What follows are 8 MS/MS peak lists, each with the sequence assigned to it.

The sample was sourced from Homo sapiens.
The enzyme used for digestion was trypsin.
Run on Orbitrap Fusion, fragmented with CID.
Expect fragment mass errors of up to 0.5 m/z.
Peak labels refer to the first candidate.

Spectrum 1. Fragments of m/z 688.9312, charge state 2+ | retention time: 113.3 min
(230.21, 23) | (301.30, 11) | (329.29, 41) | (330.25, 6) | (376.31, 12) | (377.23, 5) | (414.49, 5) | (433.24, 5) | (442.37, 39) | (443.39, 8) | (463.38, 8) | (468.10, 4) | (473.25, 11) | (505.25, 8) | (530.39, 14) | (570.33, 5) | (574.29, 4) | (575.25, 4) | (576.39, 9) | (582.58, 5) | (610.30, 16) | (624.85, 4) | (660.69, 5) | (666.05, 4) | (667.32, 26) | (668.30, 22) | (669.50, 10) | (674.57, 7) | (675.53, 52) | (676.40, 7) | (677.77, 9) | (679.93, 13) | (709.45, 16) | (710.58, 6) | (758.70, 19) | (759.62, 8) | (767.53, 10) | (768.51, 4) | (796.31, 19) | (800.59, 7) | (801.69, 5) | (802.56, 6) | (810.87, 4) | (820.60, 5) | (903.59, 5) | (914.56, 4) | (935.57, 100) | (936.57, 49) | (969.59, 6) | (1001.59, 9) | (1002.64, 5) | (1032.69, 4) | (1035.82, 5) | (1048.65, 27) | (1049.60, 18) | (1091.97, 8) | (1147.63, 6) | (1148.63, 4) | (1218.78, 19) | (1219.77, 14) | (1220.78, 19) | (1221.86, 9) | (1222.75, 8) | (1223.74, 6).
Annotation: 376.31 [y1 +K[TMT6plex]], 505.25 [y2 +E], 767.53 [y4 +VY], 935.57 [y6 +PA], 1048.65 [y7 +L], 329.29 [b1 +[TMT6plex]-V], 442.37 [b2 +L], 610.30 [b4 +PA], 709.45 [b5 +V], 1001.59 [b7 +YE], 820.60 [y5-18], 301.30 [a1], 414.49 [a2], 679.93 [prec-18(2+)], 443.39 [b2 iso1], 710.58 [b5 iso1], 768.51 [y4 iso1], 936.57 [y6 iso1], 1002.64 [b7 iso1], 1049.60 [y7 iso1]
Matches: {"[TMT6plex]-VLPAVYEK[TMT6plex]": 0.99}
Modified residues: a TMT 6/10/11-plex tag on the N-terminus and a TMT 6/10/11-plex tag on K8 | Theoretical neutral mass: 1375.8481 Da

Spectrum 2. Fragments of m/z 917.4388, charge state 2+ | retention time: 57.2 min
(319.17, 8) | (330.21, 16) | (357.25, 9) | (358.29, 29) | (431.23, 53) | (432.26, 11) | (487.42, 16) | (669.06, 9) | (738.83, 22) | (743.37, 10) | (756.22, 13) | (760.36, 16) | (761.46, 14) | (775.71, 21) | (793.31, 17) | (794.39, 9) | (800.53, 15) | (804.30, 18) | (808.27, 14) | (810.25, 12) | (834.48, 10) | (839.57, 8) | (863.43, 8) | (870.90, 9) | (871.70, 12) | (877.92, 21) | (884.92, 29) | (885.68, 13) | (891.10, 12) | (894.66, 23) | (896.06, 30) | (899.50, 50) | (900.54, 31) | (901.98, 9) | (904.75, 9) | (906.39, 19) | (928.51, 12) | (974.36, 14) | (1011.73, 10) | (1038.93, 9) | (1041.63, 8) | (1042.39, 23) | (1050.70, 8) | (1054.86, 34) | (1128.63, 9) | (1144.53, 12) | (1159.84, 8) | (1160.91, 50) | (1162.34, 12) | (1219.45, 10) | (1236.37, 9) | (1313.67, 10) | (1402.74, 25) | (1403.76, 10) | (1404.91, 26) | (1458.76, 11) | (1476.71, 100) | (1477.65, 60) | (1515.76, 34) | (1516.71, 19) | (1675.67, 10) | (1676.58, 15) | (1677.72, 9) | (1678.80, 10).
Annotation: 319.17 [y3 +SGR], 793.31 [y9], 906.39 [y10 +L], 1476.71 [y15], 738.83 [y15(2+)], 358.29 [b1 +[TMT6plex]-Q], 800.53 [b5], 928.51 [b6 +Q], 1041.63 [b7 +L], 1128.63 [b8 +S], 1313.67 [b11 +GGA], 1515.76 [b13 +SD], 330.21 [a1], 794.39 [y9 iso1], 1477.65 [y15 iso1], 1516.71 [b13 iso1]
Matches: {"[TMT6plex]-QPC[Carbamidomethyl]GQQLSGGASDSGR": 0.99}
Modified residues: a TMT 6/10/11-plex tag on the N-terminus and carbamidomethylation on C3 | Theoretical neutral mass: 1832.8638 Da

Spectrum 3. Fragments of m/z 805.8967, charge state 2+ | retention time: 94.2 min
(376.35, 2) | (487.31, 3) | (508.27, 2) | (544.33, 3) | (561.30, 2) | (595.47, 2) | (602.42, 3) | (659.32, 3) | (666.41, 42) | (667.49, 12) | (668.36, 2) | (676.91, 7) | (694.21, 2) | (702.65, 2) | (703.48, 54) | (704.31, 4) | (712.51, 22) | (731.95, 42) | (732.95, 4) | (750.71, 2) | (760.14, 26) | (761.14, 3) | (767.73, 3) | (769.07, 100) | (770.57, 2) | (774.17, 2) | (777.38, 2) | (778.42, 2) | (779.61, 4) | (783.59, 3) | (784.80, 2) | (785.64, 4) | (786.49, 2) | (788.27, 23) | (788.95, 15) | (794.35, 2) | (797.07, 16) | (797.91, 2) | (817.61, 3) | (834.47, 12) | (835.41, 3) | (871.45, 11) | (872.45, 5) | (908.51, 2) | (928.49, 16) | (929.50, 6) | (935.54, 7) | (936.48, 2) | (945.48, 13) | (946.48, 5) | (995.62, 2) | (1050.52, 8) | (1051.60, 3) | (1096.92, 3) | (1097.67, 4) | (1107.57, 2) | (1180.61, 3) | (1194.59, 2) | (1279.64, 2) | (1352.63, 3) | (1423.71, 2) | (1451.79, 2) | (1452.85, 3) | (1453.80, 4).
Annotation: 376.35 [y1 +K[TMT6plex]], 659.32 [y4 +VAI], 788.27 [y5 +E], 935.54 [y6 +M[Oxidation]], 1050.52 [y7 +D], 561.30 [b4], 770.57 [y5-18], 797.07 [prec-18(2+)], 936.48 [y6 iso1], 1051.60 [y7 iso1]
Matches: {"[Acetyl]-M[Oxidation]LEEDM[Oxidation]EVAIK[TMT6plex]": 0.90}
Modified residues: acetylation on the N-terminus, oxidation on M1, oxidation on M6 and a TMT 6/10/11-plex tag on K11 | Theoretical neutral mass: 1609.7782 Da

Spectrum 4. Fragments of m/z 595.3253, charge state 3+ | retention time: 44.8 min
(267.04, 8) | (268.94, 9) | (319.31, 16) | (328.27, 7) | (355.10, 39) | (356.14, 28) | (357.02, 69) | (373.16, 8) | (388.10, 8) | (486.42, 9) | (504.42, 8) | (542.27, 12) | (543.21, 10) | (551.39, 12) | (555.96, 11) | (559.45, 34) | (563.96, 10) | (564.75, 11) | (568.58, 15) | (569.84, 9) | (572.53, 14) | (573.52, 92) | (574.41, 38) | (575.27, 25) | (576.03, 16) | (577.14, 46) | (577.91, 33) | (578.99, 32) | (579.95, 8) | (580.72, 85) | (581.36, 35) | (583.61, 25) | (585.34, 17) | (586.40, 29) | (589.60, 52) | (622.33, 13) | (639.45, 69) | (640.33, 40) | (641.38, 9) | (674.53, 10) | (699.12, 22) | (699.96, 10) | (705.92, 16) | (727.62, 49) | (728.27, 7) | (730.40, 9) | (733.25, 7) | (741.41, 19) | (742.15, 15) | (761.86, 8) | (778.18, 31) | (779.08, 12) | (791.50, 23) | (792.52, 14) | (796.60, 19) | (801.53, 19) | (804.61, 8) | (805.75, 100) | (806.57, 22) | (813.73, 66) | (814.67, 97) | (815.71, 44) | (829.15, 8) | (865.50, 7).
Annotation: 542.27 [y5], 639.45 [y6 +P], 699.12 [y14(2+)], 727.62 [y15(2+) +G], 388.10 [b2 +[TMT6plex]-TG], 586.40 [b4 +PT], 730.40 [b6 +SG], 801.53 [b7 +A], 573.52 [b10(2+) +TSR], 705.92 [b13(2+) +PPA], 741.41 [b14(2+) +A], 805.75 [b15(2+) +Q], 865.50 [y8-17], 486.42 [b9-18(2+)], 796.60 [b15-18(2+)], 622.33 [y6-17 or b11(2+)], 589.60 [prec-18(3+)]
Matches: {"[TMT6plex]-TGPTSGATSRPPAAQR": 0.99}
Modified residues: a TMT 6/10/11-plex tag on the N-terminus | Theoretical neutral mass: 1782.9539 Da

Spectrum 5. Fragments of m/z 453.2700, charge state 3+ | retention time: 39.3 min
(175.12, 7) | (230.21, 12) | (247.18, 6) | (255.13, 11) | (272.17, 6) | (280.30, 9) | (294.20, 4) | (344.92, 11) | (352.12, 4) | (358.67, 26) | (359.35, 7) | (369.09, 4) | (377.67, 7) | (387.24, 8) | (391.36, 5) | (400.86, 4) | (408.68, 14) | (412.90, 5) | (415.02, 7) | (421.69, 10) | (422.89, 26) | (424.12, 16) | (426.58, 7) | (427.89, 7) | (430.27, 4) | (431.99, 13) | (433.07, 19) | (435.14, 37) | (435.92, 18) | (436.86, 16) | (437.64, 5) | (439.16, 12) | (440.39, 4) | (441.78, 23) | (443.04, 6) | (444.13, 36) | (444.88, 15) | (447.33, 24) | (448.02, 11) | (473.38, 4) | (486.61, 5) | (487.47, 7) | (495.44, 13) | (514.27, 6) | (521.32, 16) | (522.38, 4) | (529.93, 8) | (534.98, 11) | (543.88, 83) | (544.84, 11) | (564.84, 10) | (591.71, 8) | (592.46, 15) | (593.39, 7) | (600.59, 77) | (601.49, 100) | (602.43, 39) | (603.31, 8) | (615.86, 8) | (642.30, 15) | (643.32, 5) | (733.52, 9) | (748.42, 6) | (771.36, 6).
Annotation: 175.12 [y1 +R], 272.17 [y2 +P], 514.27 [y5 +AGN], 642.30 [y7 +GA], 771.36 [y8 +E], 358.67 [b2(2+) +[TMT6plex]-K[TMT6plex]E], 387.24 [b3(2+) +G], 422.89 [b4(2+) +A], 543.88 [b7(2+) +AGN], 592.46 [b8(2+) +P], 255.13 [y2-17], 534.98 [b7-18(2+)], 447.33 [prec-18(3+)], 643.32 [y7 iso1]
Matches: {"[TMT6plex]-K[TMT6plex]EGAAGNPR": 0.99}
Modified residues: a TMT 6/10/11-plex tag on the N-terminus and a TMT 6/10/11-plex tag on K1 | Theoretical neutral mass: 1356.7879 Da

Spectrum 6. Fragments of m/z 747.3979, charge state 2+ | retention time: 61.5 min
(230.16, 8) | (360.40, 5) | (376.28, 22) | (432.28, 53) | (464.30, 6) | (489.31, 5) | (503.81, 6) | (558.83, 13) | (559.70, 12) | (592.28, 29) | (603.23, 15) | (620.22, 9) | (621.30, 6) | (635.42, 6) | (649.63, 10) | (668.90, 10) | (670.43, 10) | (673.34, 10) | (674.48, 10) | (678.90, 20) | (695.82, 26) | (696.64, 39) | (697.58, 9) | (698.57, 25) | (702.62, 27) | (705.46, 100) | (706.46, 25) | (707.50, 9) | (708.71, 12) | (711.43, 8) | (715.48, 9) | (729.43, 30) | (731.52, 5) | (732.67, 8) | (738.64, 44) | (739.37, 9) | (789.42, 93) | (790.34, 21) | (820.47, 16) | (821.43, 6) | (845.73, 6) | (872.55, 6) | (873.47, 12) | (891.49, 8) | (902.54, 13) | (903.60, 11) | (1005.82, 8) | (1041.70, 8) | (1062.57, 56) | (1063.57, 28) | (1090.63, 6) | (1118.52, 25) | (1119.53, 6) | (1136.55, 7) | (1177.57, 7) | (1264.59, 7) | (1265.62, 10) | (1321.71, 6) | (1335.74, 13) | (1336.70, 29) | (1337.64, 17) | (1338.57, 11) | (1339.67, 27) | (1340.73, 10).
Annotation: 376.28 [y1 +K[TMT6plex]], 592.28 [y3 +SE], 705.46 [y4 +I], 820.47 [y5 +D], 891.49 [y6 +A], 1062.57 [y8 +GN], 1177.57 [y9 +D], 432.28 [b2 +[TMT6plex]-SD], 489.31 [b3 +G], 603.23 [b4 +N], 674.48 [b5 +A], 789.42 [b6 +D], 902.54 [b7 +I], 1118.52 [b9 +SE], 873.47 [y6-18], 1090.63 [a9], 738.64 [prec-18(2+)], 706.46 [y4 iso1], 790.34 [b6 iso1], 821.43 [y5 iso1], 1063.57 [y8 iso1], 1119.53 [b9 iso1]
Matches: {"[TMT6plex]-SDGNADISEK[TMT6plex]": 0.99}
Modified residues: a TMT 6/10/11-plex tag on the N-terminus and a TMT 6/10/11-plex tag on K10 | Theoretical neutral mass: 1492.7775 Da

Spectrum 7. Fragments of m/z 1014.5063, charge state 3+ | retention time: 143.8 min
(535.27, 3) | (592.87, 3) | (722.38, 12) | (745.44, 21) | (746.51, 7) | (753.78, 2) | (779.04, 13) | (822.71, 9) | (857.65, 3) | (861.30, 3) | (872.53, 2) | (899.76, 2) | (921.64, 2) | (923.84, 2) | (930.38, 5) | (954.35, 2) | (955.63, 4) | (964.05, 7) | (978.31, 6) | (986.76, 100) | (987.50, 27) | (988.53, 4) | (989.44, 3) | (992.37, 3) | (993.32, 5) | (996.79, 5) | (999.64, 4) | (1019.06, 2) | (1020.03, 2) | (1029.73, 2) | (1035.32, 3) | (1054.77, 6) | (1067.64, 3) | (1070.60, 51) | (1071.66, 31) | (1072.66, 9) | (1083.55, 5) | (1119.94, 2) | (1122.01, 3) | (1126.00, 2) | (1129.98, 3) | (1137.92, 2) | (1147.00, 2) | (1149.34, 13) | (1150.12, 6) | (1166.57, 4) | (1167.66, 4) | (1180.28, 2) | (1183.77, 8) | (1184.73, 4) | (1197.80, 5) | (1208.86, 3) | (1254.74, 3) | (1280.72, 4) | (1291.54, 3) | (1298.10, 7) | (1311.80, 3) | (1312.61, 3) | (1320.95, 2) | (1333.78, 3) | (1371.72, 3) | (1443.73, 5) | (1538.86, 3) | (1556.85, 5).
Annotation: 535.27 [y4], 745.44 [y6 +PI], 1070.60 [y9 +PDL], 1183.77 [y10 +L], 1311.80 [y11 +Q], 1067.64 [b9], 1166.57 [b10 +V], 1280.72 [b11 +N], 1443.73 [b12 +Y], 722.38 [b12(2+)], 1556.85 [b13 +I], 779.04 [b13(2+)], 822.71 [b14(2+) +S], 986.76 [b17(2+) +SQL], 1149.34 [b20(2+) +PDL], 1197.80 [b21(2+) +P], 955.63 [y8-18], 746.51 [y6 iso1], 1071.66 [y9 iso1], 1184.73 [y10 iso1], 1312.61 [y11 iso1]
Matches: {"[TMT6plex]-GFSSTDGDAVNYISSQLPDLPILC[Carbamidomethyl]SR": 0.90}
Modified residues: a TMT 6/10/11-plex tag on the N-terminus and carbamidomethylation on C24 | Theoretical neutral mass: 3040.5015 Da

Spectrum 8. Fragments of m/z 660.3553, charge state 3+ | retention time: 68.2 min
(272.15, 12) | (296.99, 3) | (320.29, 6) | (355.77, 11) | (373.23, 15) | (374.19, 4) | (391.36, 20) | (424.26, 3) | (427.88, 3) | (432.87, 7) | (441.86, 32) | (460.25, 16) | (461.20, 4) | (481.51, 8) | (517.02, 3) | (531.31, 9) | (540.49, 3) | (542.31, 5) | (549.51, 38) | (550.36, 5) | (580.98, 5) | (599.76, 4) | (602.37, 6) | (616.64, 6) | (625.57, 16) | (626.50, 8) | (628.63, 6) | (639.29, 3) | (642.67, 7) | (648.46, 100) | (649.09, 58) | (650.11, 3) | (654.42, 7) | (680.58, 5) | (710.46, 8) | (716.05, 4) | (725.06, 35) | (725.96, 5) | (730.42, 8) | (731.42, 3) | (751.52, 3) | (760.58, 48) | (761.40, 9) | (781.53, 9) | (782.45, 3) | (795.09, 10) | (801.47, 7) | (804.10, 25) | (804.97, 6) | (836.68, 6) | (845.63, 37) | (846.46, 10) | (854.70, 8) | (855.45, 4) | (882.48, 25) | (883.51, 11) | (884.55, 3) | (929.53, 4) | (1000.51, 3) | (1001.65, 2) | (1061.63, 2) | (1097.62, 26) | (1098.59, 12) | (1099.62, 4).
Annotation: 272.15 [y2 +PR], 373.23 [y3 +T], 460.25 [y4 +S], 531.31 [y5 +A], 602.37 [y6 +A], 730.42 [y7 +Q], 801.47 [y8 +A], 929.53 [y9 +Q], 1000.51 [y10 +A], 1097.62 [y11 +P], 549.51 [y11(2+)], 599.76 [y12(2+) +T], 542.31 [b4], 639.29 [b5 +P], 710.46 [b6 +A], 355.77 [b6(2+)], 781.53 [b7 +A], 391.36 [b7(2+)], 882.48 [b8 +T], 441.86 [b8(2+)], 625.57 [b12(2+)], 725.06 [b14(2+) +QA], 760.58 [b15(2+) +A], 804.10 [b16(2+) +S], 795.09 [b16-18(2+)], 845.63 [b17-18(2+)], 374.19 [y3 iso1], 461.20 [y4 iso1], 731.42 [y7 iso1], 782.45 [b7 iso1], 883.51 [b8 iso1], 1001.65 [y10 iso1], 1098.59 [y11 iso1]
Matches: {"[TMT6plex]-SPAGPAATPAQAQAASTPR": 0.99}
Modified residues: a TMT 6/10/11-plex tag on the N-terminus | Theoretical neutral mass: 1978.0435 Da